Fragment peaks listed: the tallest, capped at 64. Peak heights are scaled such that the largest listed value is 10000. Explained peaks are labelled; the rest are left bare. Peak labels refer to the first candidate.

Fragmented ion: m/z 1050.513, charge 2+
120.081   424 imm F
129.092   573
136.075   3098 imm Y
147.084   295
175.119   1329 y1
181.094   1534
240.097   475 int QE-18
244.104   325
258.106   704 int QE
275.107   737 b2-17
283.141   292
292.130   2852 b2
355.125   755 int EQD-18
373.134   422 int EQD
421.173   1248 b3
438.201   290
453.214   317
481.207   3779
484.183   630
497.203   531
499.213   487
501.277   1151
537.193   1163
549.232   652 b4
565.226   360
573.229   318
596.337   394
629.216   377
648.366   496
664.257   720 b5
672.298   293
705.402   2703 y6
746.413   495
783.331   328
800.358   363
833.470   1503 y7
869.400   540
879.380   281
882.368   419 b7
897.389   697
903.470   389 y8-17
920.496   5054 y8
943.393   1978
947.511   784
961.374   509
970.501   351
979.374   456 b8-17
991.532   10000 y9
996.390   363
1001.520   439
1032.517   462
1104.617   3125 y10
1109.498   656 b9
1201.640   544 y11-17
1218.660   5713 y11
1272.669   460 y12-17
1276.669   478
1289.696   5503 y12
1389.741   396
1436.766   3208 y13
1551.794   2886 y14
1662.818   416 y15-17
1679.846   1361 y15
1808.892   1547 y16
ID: YQEQDFANIASQGFNLVR
Confidence: high
PTMs: none
Elemental formula: C93H138N26O30
Monoisotopic mass: 2099.0072 Da
Taxon: Saccharomyces cerevisiae
Measured neutral mass: 2099.011 Da
Termini: one end was not made by the enzyme

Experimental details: The sample comes from Saccharomyces cerevisiae. The sample: material: extracellular vesicles. Digestion protease: trypsin. Instrument for these spectra: Q Exactive.